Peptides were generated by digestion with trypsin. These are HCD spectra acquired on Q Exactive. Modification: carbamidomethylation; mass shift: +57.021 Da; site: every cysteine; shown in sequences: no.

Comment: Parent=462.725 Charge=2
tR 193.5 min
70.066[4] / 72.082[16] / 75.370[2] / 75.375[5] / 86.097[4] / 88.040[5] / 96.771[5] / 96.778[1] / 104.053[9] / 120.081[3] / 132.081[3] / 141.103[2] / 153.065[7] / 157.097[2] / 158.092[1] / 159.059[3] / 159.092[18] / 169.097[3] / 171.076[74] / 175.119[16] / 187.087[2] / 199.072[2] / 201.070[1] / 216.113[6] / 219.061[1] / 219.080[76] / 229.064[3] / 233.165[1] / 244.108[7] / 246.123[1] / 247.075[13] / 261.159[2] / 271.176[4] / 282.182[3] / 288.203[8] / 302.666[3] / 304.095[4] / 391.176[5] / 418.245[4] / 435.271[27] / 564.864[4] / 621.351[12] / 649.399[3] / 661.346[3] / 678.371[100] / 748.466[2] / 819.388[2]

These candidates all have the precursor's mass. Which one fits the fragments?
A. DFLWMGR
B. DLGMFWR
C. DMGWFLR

Option C.

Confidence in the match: high, 99%
Annotated peaks:
175.12  y_1
288.20  y_2
435.27  y_3
621.35  y_4
678.37  y_5
247.08  b_2
304.10  b_3
158.09  y_1-NH3
271.18  y_2-NH3
418.25  y_3-NH3
302.67  y_4-NH3²⁺
661.35  y_5-NH3
229.06  b_2-H2O
88.04  a_1
219.08  a_2
216.11  int GW-CO
233.17  int FL-CO
244.11  int GW
261.16  int FL
391.18  int GWF
86.10  imm L/I
104.05  imm M
120.08  imm F
159.09  imm W